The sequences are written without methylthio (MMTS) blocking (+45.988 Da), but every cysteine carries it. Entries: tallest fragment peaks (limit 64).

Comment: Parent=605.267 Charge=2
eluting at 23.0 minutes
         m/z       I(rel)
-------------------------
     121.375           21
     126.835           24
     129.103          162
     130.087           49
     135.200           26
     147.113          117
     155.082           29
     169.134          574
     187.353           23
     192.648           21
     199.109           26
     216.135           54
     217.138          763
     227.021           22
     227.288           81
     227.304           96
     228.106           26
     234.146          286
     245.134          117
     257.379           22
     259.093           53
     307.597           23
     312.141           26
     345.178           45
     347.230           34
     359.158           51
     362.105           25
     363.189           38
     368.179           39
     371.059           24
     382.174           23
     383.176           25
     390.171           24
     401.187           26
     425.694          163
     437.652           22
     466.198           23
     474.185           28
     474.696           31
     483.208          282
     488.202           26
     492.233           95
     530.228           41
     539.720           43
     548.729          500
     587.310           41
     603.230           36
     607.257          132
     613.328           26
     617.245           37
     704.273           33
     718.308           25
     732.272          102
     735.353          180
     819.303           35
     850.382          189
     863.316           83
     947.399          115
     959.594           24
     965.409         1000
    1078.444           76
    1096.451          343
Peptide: IMN(deam)DKDEESK, near certain, 99%
Mods: deamidation on N3; Formula: C48H80N12O22S; Monoisotopic mass: 1208.5231 Da; Intensity explained: 75%; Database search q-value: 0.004; Observed mass: 1208.519 Da; Order not shown by the fragments: none
Peak assignments: 129.10 -> y1-H2O, 130.09 -> y1-NH3, 147.11 -> y1, 216.14 -> y2-H2O, 217.14 -> a2, 234.15 -> y2, 245.13 -> b2, 259.09 -> internal EE, 345.18 -> y3-H2O, 359.16 -> internal N(deam)DK, 362.11 -> internal MN(deam)D, 363.19 -> y3, 368.18 -> y6^2+, 425.69 -> y7^2+, 474.19 -> internal N(deam)DKD, 474.70 -> y8-NH3^2+, 483.21 -> y8^2+, 488.20 -> internal DKDE, 492.23 -> y4, 539.72 -> y9-H2O^2+, 548.73 -> y9^2+, 607.26 -> y5, 718.31 -> b6, 735.35 -> y6, 850.38 -> y7, 947.40 -> y8-H2O, 965.41 -> y8, 1078.44 -> y9-H2O, 1096.45 -> y9

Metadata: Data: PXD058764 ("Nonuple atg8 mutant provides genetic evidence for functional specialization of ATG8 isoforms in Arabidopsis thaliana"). This sample is of Arabidopsis thaliana origin. Conditions of this sample: strain: Col-0; material: seedlings, 7-day-old; extract: streptavidin pull-down of biotinylated proteins, on-bead trypsin digest. Digestion enzyme: trypsin. Peptides were fragmented with HCD and the spectra were recorded on Orbitrap Exploris 480.